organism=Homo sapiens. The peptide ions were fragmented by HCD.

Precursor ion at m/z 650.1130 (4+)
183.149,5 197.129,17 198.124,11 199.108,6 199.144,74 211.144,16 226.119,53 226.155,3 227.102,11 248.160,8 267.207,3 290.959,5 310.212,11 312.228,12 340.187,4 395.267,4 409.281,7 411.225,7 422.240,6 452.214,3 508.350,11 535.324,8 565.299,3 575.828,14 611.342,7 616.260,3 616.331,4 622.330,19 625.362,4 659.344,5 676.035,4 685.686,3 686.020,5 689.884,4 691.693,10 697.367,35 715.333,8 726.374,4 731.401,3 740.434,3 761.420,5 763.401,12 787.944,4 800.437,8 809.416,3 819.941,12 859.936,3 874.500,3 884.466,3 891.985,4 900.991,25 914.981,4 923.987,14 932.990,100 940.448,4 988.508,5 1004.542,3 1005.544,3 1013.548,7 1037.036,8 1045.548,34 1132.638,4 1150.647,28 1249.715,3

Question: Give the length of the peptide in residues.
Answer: A total of 23 residues.

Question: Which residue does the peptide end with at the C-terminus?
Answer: Lysine (K).

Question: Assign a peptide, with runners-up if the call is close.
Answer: VVLPVPQPEIM[Oxidation]EVPKAKDTVYTK 0.99

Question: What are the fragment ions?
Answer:
internal LP-CO: 183.149
internal PV: 197.129
internal PQ-CO: 198.124
internal PE-CO: 199.108
b2: 199.144
internal LP: 211.144
internal PQ: 226.119
internal PK: 226.155
internal PE: 227.102
y2: 248.160
internal VLP: 310.212
b3: 312.228
internal PEI: 340.187
b4: 409.281
y3: 411.225
internal PVPQ: 422.240
internal PQPE: 452.214
b5: 508.350
internal PQPEI: 565.299
y10++: 575.828
y5: 611.342
y16+++: 622.330
y11++: 625.362
y12++: 689.884
y18+++: 697.367
internal PEIM[Oxidation]EV: 715.333
y6: 726.374
y13-CH4SO++: 731.401
y13++: 763.401
y14-CH4SO++: 787.944
y21+++: 800.437
y14++: 819.941
y15++: 884.466
y16-CH4SO++: 900.991
y16-H2O++: 923.987
y16++: 932.990
y17-NH3++: 988.508
y18-CH4SO++: 1013.548
y18-NH3++: 1037.036
y18++: 1045.548
y10-H2O: 1132.638
y10: 1150.647
y11: 1249.715

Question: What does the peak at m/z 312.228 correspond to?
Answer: It is b3 at m/z 312.228: the first 3 residues (VVL), charge 1+.

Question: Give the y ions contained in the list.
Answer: y2, y3, y5, y6, y10, y11, y12, y13, y14, y15, y16, y18 and y21.

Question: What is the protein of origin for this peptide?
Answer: Beta-casein (CSN2, P05814), residues 89 to 111.

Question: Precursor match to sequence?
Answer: Using the theoretical m/z of 650.1119, one obtains an error of +1.6 ppm.